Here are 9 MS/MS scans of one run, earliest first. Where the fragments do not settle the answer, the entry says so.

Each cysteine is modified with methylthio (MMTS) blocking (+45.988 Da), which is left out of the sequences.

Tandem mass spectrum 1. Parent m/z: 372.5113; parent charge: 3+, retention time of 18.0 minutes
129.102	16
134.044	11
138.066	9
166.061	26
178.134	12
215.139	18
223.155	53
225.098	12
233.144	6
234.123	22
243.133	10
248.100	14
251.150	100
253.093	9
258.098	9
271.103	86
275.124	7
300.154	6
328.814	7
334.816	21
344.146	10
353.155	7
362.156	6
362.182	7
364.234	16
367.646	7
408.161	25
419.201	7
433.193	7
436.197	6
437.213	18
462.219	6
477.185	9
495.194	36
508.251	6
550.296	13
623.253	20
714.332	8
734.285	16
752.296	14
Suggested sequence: LHIEGASHHD
Match confidence: confident, 99%
PTMs: none
Cleavages seen: 9 of 9
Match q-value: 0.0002
What each peak is: 134.04 [y1]; 215.14 [IE-CO internal]; 223.16 [a2]; 225.10 [SH internal]; 243.13 [IE internal]; 248.10 [y4^2+]; 251.15 [b2]; 253.09 [y2-H2O]; 271.10 [y2]; 275.12 [HH internal]; 300.15 [IEG internal]; 334.82 [y9^3+]; 344.15 [SHH-H2O internal]; 353.16 [GASH internal]; 362.16 [SHH internal]; 364.23 [b3]; 367.65 [y7-H2O^2+]; 408.16 [y3]; 433.19 [y8^2+]; 437.21 [HIEG internal]; 477.19 [y4-H2O]; 495.19 [y4]; 550.30 [b5]; 623.25 [y6]; 734.29 [y7-H2O]; 752.30 [y7]

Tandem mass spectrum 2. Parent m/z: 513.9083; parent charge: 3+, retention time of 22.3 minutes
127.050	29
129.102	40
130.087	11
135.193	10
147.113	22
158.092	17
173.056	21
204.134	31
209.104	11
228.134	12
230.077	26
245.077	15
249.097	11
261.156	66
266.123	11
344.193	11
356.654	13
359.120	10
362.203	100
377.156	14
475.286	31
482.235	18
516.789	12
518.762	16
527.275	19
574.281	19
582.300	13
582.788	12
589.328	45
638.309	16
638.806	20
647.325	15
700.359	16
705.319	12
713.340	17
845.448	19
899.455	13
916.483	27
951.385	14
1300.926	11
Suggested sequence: GGDQ[Deamidated]QHAQQNLTGGK
Match confidence: probable, 90%
Could also be: GGDQQ[Deamidated]HAQQNLTGGK (unlikely, 5%)
PTMs: deamidation on Q4
Cleavages seen: 12 of 14
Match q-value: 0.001
What each peak is for the leading candidate: 129.10 [y1-H2O]; 130.09 [y1-NH3]; 147.11 [y1]; 173.06 [GD internal]; 204.13 [y2]; 209.10 [HA internal]; 228.13 [NL internal]; 230.08 [b3]; 245.08 [DQ[Deamidated] internal]; 261.16 [y3]; 266.12 [QH internal]; 344.19 [y4-H2O]; 359.12 [b4]; 362.20 [y4]; 475.29 [y5]; 518.76 [y10-NH3^2+]; 527.28 [y10^2+]; 582.30 [y11-H2O^2+]; 582.79 [y11-NH3^2+]; 589.33 [y6]; 700.36 [y7-NH3]; 713.34 [y13^2+]; 845.45 [y8]; 899.46 [y9-NH3]; 916.48 [y9]; 951.39 [b9]

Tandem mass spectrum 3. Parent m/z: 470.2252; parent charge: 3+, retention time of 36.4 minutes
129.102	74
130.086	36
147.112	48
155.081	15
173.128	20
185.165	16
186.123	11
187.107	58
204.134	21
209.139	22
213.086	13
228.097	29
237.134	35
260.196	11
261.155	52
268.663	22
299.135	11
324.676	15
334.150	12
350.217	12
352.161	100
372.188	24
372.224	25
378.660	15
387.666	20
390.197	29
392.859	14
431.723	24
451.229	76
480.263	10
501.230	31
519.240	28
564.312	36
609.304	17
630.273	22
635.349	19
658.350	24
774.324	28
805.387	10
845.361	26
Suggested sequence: not identified

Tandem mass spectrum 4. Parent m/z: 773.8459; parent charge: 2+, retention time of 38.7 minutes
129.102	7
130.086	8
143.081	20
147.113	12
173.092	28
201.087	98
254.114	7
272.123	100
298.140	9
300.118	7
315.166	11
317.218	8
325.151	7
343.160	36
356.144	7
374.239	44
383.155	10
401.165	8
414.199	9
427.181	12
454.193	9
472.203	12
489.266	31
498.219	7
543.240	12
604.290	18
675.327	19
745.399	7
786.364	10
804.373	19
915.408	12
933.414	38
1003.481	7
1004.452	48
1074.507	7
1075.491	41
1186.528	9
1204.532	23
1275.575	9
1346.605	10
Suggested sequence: AEAAEAAEEADN[Deamidated]GAVK
Match confidence: confident, 99%
PTMs: deamidation on N12
Cleavages seen: 13 of 15
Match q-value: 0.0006
What each peak is: 129.10 [y1-H2O]; 130.09 [y1-NH3]; 143.08 [AA internal]; 147.11 [y1]; 173.09 [a2]; 201.09 [b2]; 254.11 [b3-H2O]; 272.12 [b3]; 315.17 [a4]; 317.22 [y3]; 325.15 [b4-H2O]; 343.16 [b4]; 374.24 [y4]; 401.17 [EAAE internal]; 454.19 [b5-H2O]; 472.20 [b5]; 489.27 [y5]; 543.24 [b6]; 604.29 [y6]; 675.33 [y7]; 786.36 [y8-H2O]; 804.37 [y8]; 915.41 [y9-H2O]; 933.41 [y9]; 1004.45 [y10]; 1075.49 [y11]; 1186.53 [y12-H2O]; 1204.53 [y12]; 1275.58 [y13]; 1346.61 [y14]

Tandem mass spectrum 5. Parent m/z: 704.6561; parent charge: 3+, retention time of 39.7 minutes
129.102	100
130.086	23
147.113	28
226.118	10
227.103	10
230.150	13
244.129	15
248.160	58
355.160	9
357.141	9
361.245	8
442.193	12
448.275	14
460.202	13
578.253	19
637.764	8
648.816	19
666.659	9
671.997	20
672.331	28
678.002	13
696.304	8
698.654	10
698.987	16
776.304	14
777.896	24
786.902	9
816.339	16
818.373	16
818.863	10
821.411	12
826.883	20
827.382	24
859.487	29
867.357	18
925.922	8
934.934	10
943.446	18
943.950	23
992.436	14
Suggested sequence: KDESPGSDGGRS[Phospho]PSNLSITK
Match confidence: probable, 95%
PTMs: phosphorylation on S12
Cleavages seen: 10 of 19
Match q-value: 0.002
What each peak is: 129.10 [y1-H2O]; 130.09 [y1-NH3]; 147.11 [y1]; 226.12 [b2-H2O]; 227.10 [b2-NH3]; 230.15 [y2-H2O]; 244.13 [b2]; 248.16 [y2]; 355.16 [b3-H2O]; 357.14 [PGSD internal]; 361.25 [y3]; 442.19 [b4-H2O]; 448.28 [y4]; 460.20 [b4]; 578.25 [b12-H3PO4^2+]; 648.82 [y12^2+]; 672.00 [parent-H3PO4^3+]; 672.33 [parent-H3PO4^3+ iso1]; 698.65 [parent-H2O^3+]; 698.99 [parent-NH3^3+]; 776.30 [b15^2+]; 777.90 [y16-H3PO4^2+]; 816.34 [b8]; 818.37 [y16-NH3^2+]; 821.41 [y17-H3PO4^2+]; 826.88 [y16^2+]; 827.38 [b17-H3PO4^2+]; 859.49 [y8]; 867.36 [b17-H2O^2+]; 925.92 [y18-H2O^2+]; 943.45 [y19-H3PO4^2+]; 943.95 [y19-H3PO4^2+ iso1]; 992.44 [y19^2+]

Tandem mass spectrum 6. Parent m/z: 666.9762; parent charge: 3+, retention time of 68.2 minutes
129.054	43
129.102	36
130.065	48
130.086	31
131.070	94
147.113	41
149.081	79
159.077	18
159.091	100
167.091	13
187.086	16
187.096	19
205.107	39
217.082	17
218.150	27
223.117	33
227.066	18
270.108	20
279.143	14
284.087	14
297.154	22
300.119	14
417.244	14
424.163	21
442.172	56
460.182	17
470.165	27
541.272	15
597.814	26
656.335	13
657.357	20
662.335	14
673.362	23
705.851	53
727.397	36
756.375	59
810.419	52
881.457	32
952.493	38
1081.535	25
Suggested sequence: EN[Deamidated]GWTSELEAAHQQGAAAK
Match confidence: probable, 90%
PTMs: deamidation on N2
Cleavages seen: 12 of 18
What each peak is: 129.10 [y1-H2O]; 130.09 [y1-NH3]; 147.11 [y1]; 159.09 [imm(W)]; 217.08 [a2]; 218.15 [y2]; 227.07 [b2-H2O]; 284.09 [b3-H2O]; 417.24 [y5]; 460.18 [N[Deamidated]GWT internal]; 470.17 [b4-H2O]; 541.27 [y11^2+]; 597.81 [y12^2+]; 656.34 [y7-NH3]; 662.34 [y13^2+]; 673.36 [y7]; 705.85 [y14^2+]; 756.38 [y15^2+]; 810.42 [y8]; 881.46 [y9]; 952.49 [y10]; 1081.54 [y11]

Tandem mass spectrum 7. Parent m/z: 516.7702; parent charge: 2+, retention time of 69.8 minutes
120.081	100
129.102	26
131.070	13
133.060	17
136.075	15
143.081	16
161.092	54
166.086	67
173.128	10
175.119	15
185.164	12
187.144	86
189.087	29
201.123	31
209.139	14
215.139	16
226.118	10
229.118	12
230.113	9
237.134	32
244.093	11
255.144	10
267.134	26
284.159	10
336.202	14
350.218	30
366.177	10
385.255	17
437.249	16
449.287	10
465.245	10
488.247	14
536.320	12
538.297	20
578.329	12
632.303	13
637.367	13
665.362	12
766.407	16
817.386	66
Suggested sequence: TSIVHVETF
Match confidence: confident, 99%
PTMs: none
Cleavages seen: 6 of 8
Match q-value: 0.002
What each peak is: 120.08 [imm(F)]; 161.09 [a2]; 166.09 [y1]; 189.09 [b2]; 267.13 [y2]; 284.16 [b3-H2O]; 336.20 [VHV internal]; 350.22 [IVH internal]; 366.18 [HVE internal]; 437.25 [SIVH internal]; 449.29 [IVHV internal]; 465.25 [VHVE internal]; 538.30 [b5]; 632.30 [y5]; 637.37 [b6]; 766.41 [b7]

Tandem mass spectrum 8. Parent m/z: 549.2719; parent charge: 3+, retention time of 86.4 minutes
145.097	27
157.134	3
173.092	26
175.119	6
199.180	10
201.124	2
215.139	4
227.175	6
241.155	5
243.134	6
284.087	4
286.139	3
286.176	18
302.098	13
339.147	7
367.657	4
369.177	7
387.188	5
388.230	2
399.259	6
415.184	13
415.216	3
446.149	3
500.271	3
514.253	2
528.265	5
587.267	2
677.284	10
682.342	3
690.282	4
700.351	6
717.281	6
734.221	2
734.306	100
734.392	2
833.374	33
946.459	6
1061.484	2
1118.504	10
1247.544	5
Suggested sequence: TAIIEGDIVGGT[Dehydrated]CVNR
Match confidence: probable, 85%
PTMs: dehydration on T12
Cleavages seen: 11 of 15
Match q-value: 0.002
What each peak is: 145.10 [a2]; 173.09 [b2]; 175.12 [y1]; 199.18 [II-CO internal]; 215.14 [IE-CO internal]; 227.18 [II internal]; 243.13 [IE internal]; 284.09 [EGD-H2O internal]; 286.14 [GDI internal]; 286.18 [b3]; 302.10 [EGD internal]; 339.15 [y6^2+]; 367.66 [y7^2+]; 388.23 [y3]; 399.26 [b4]; 415.18 [IEGD internal]; 446.15 [T[Dehydrated]CVN internal]; 677.28 [y6]; 682.34 [b7-H2O]; 700.35 [b7]; 717.28 [y7-NH3]; 734.31 [y7]; 833.37 [y8]; 946.46 [y9]; 1061.48 [y10]; 1118.50 [y11]; 1247.54 [y12]

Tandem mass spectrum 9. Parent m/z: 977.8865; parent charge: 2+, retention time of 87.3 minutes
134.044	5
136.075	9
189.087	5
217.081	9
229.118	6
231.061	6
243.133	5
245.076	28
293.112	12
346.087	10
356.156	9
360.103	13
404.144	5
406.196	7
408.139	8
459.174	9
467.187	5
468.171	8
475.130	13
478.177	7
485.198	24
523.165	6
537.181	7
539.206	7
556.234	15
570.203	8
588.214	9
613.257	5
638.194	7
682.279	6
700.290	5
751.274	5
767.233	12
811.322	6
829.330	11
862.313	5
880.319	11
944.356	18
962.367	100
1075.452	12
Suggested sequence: LDDDEYELPGSNEAGSED
Match confidence: probable, 90%
PTMs: none
Cleavages seen: 8 of 17
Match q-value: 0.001
What each peak is: 134.04 [y1]; 136.08 [imm(Y)]; 189.09 [SE-CO internal]; 217.08 [SE internal]; 229.12 [b2]; 231.06 [DD internal]; 243.13 [EL internal]; 245.08 [y2-H2O]; 293.11 [EY internal]; 346.09 [DDD internal]; 356.16 [PGSN internal]; 360.10 [DDE internal]; 406.20 [YEL internal]; 408.14 [DEY internal]; 459.17 [b4]; 475.13 [DDDE internal]; 478.18 [y5]; 485.20 [PGSNE internal]; 523.17 [DDEY internal]; 537.18 [DEYE internal]; 556.23 [PGSNEA internal]; 570.20 [b5-H2O]; 588.21 [b5]; 751.27 [b6]; 862.31 [b7-H2O]; 880.32 [b7]; 944.36 [y10-H2O]; 962.37 [y10]; 1075.45 [y11]

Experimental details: The sample was prepared from Marchantia polymorpha. The sample was digested using trypsin. Instrument used: Orbitrap Exploris 480. Fragmentation used: HCD.